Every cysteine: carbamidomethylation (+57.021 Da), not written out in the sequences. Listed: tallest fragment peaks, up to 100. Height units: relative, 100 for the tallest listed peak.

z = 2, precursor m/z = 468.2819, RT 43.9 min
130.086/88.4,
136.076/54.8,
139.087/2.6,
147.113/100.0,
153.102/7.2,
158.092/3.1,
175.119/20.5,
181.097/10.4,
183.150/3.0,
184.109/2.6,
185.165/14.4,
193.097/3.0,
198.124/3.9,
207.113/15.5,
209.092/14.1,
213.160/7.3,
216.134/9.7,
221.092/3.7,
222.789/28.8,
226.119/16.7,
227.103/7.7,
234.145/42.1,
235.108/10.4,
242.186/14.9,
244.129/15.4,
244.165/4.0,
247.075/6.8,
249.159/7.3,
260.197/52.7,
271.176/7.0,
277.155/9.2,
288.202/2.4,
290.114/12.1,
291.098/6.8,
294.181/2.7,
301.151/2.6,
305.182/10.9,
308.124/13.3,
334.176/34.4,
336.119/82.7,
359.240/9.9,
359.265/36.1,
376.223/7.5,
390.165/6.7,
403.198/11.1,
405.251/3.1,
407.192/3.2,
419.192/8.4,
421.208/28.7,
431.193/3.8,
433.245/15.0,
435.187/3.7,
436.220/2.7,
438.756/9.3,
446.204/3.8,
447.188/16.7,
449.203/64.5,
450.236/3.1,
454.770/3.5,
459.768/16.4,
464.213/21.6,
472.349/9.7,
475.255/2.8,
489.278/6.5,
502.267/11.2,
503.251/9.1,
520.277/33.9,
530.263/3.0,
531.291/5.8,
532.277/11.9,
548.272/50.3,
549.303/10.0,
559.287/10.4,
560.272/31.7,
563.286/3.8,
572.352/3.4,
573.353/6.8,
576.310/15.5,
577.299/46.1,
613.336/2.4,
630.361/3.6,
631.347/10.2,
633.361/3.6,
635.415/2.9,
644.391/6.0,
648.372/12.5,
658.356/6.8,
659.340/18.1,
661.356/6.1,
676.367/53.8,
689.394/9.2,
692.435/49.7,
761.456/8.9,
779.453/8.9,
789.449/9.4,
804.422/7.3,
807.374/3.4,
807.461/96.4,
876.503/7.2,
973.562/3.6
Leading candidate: YGKDIVLK, probability 0.95
Chemical formula: C44H74N10O12; Calculated monoisotopic mass: 934.5488 Da; Precursor error: +0.5 ppm; Share of listed intensity explained: 39%; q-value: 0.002; Order not shown by the fragments: Y1-G2, K3-D4
Identified fragments: 147.113 [y1], 260.197 [y2], 359.265 [y3], 472.349 [y4], 221.092 [b2], 464.213 [b4], 577.299 [b5], 676.367 [b6], 789.449 [b7], 130.086 [y1-NH3], 242.186 [y2-H2O], 446.204 [b4-H2O], 447.188 [b4-NH3], 559.287 [b5-H2O], 560.272 [b5-NH3], 658.356 [b6-H2O], 659.340 [b6-NH3], 193.097 [a2], 436.220 [a4], 549.303 [a5], 648.372 [a6], 761.456 [a7], 459.768 [prec-NH3++], 301.151 [internal-GKD], 136.076 [imm Y]

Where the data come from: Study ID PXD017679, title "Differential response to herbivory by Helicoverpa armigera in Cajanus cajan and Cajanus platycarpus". The sample is from Cajanus cajan. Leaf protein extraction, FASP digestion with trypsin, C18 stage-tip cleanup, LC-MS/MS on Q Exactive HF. Experimental condition: material: leaf. Enzyme used for proteolysis: trypsin. Instrument used: Q Exactive HF.